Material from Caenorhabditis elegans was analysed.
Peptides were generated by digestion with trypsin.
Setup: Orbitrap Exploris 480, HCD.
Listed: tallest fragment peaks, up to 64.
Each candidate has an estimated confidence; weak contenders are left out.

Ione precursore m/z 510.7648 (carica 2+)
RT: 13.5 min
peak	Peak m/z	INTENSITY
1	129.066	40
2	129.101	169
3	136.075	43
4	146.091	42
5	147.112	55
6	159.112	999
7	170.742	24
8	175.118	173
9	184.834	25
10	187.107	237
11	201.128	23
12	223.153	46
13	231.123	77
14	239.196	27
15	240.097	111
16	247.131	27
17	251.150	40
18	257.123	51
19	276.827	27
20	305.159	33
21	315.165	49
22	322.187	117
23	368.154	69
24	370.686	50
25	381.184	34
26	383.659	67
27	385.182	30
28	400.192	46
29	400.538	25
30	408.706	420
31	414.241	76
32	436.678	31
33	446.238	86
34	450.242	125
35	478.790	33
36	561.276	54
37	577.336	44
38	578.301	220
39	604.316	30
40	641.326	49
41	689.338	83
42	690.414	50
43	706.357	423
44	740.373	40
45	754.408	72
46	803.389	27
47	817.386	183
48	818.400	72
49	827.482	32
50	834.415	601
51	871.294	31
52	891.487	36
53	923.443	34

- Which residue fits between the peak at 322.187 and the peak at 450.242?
  Measured gap 128.055 versus residue mass 128.059: a match to glutamine (Q).

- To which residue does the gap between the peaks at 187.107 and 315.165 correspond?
  Taking the difference yields 128.058, in agreement with glutamine (Q), residue mass 128.059.

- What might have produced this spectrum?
  SVQQQQFR (prob. 0.99)

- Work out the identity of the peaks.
  175.118: y1; 322.187: y2; 450.242: y3; 578.301: y4; 706.357: y5; 834.415: y6; 187.107: b2; 315.165: b3; 305.159: y2-NH3; 561.276: y4-NH3; 689.338: y5-NH3; 817.386: y6-NH3; 159.112: a2; 257.123: QQ internal; 385.182: QQQ internal

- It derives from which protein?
  Receptor expression-enhancing protein (CELE_Y110A2AR.1, Q9N488), residues 239 to 246.